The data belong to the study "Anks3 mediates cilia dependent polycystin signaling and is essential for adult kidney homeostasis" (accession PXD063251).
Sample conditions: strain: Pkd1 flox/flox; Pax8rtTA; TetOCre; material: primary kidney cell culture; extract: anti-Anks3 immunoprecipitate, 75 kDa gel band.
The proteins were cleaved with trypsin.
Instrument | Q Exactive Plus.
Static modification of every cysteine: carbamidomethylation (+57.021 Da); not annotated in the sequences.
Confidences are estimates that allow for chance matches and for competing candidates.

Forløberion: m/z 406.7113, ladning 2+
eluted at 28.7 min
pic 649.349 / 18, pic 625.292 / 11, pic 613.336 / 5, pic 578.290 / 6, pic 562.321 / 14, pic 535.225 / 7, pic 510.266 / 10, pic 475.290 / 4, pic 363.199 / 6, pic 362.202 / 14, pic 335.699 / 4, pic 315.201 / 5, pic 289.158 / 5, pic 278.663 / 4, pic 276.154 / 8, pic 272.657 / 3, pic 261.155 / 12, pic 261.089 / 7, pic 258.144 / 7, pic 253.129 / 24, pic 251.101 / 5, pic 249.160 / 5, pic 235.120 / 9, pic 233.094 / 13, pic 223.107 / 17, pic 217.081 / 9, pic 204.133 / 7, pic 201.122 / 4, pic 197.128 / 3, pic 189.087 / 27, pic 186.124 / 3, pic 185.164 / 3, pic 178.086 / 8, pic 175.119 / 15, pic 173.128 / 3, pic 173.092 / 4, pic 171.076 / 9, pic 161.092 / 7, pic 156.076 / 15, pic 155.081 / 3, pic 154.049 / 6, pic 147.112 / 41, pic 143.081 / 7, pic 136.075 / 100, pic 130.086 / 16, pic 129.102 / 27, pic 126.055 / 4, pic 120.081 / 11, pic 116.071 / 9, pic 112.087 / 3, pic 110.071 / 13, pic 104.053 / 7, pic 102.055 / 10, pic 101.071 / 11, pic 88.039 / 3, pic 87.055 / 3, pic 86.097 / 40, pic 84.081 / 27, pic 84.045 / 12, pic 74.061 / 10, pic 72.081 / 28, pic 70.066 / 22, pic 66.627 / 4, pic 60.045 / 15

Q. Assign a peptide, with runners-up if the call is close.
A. {"YSSLTGGK": 0.99}

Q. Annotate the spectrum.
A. y1 147.112, y2 204.133, y3 261.155, y4 362.202, y5 475.290, y6 562.321, y7 649.349, b2 251.101, y1-H2O 129.102, y1-NH3 130.086, y2-H2O 186.124, y4-NH3 2+ 173.092, y6-H2O 2+ 272.657, b2-H2O 233.094, a2 223.107, int(SL-CO) 173.128, int(SL) 201.122, immonium S 60.045, immonium T 74.061, immonium K-NH3 84.081, immonium L/I 86.097, immonium Y 136.075

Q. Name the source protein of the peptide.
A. Pleckstrin homology-like domain family B member 2 (Phldb2, Q8K1N2), residues 807 to 814.

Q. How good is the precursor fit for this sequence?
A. Theoretical m/z = 406.7111, thus error = +0.6 ppm.